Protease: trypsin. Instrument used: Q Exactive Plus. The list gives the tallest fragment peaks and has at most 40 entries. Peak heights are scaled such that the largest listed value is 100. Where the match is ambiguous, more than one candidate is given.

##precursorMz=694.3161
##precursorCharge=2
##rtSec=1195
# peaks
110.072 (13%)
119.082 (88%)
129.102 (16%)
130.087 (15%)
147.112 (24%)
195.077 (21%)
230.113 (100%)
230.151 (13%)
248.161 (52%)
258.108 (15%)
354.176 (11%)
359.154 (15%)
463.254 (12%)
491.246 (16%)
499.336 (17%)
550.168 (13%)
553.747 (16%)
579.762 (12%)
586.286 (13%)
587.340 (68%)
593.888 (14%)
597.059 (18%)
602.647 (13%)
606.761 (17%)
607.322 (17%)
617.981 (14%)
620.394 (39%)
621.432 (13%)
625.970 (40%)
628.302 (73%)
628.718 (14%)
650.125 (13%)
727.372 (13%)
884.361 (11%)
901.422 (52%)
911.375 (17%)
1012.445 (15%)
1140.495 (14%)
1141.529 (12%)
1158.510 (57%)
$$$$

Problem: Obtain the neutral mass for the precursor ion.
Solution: Computed: 1386.618 Da. Method: (m/z − 1.00728) × 2.

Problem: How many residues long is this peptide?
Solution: Peptide length = 11 residues.

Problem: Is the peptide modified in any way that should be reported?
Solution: Yes, this peptide carries propionamide on C5.

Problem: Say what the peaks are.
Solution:
m/z 147.112: y1
m/z 248.161: y2
m/z 491.246: y4
m/z 628.302: y5
m/z 727.372: y6
m/z 901.422: y7
m/z 1158.510: y9
m/z 579.762: y9++
m/z 230.113: b2
m/z 359.154: b3
m/z 129.102: y1-H2O
m/z 130.087: y1-NH3
m/z 230.151: y2-H2O
m/z 1012.445: y8-NH3
m/z 258.108: int QE
m/z 110.072: imm(H)

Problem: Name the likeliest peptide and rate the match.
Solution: TQEQC(+71.04)VHNETK (probable)